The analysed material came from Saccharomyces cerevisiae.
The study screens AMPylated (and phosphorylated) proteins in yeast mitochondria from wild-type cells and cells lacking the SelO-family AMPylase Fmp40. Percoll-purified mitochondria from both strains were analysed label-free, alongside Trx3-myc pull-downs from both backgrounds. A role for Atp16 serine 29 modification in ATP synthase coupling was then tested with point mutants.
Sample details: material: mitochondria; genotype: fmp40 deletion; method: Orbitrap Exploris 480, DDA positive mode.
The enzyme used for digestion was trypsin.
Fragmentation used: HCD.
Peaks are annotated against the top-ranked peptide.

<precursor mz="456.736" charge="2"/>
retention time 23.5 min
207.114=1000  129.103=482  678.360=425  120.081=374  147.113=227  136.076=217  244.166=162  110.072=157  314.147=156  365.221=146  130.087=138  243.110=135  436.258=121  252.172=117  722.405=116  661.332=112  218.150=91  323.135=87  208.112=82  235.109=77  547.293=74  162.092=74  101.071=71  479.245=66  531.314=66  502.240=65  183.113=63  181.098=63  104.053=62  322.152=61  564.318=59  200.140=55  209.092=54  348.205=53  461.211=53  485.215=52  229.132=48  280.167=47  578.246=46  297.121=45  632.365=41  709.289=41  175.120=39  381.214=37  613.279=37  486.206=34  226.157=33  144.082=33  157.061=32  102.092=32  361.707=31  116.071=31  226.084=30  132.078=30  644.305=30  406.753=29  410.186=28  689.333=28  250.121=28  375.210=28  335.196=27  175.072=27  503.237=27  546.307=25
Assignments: 147.113 y1 | 218.150 y2 | 365.221 y3 | 436.258 y4 | 564.318 y5 | 678.360 y6 | 235.109 b2 | 129.103 y1-H2O | 130.087 y1-NH3 | 200.140 y2-H2O | 547.293 y5-NH3 | 661.332 y6-NH3 | 207.114 a2 | 243.110 NQ internal | 314.147 NQA internal | 101.071 imm Q | 120.081 imm F
ID: SFNQAFAK
ID confidence: 0.99
Elemental formula: C42H61N11O12 | Theoretical neutral mass: 911.4501 Da | Bond coverage: 6 of 7 | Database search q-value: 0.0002 | Organism: Saccharomyces cerevisiae | Residues whose order the peaks leave open: S1-F2